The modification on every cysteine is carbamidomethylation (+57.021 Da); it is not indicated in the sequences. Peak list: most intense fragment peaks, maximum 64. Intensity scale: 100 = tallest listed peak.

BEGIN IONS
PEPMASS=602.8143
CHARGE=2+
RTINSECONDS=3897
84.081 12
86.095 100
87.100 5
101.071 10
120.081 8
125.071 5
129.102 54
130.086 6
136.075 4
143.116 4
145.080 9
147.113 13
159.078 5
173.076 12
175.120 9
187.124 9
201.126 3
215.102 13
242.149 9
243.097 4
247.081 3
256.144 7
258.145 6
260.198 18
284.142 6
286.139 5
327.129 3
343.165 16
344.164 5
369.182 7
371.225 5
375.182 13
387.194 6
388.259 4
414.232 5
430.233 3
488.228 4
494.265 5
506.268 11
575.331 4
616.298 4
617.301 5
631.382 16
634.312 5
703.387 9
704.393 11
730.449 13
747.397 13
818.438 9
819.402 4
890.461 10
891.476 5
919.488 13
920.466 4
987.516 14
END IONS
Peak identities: 84.081 imm K-NH3, 86.095 imm L/I, 87.100 imm L/I+i, 101.071 imm Q, 129.102 y1-H2O, 130.086 y1-NH3, 147.113 y1, 258.145 a3, 260.198 y2, 286.139 b3, 369.182 b4-H2O, 387.194 b4, 414.232 TALQ internal, 506.268 y4, 617.301 y5-NH3, 634.312 y5, 747.397 y6, 818.438 y7, 919.488 y8
Leading candidate: DGITALQMDIK
ID confidence: high
Close rivals: nothing close
Calculated monoisotopic mass: 1203.6169 Da
Share of listed intensity explained: 54%
Protein's organism: Streptococcus pneumoniae
Neutral mass: 1203.614 Da
Order taken from the database: D1-I3, M8-D9

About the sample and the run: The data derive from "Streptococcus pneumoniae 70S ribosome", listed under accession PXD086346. Sample organism: Streptococcus pneumoniae TIGR4. Experimental condition: strain: TIGR4; material: purified 70S ribosome; genotype: wild type; extract: in-gel trypsin digest, three gel slices. enzyme=trypsin. Instrument | Q Exactive HF.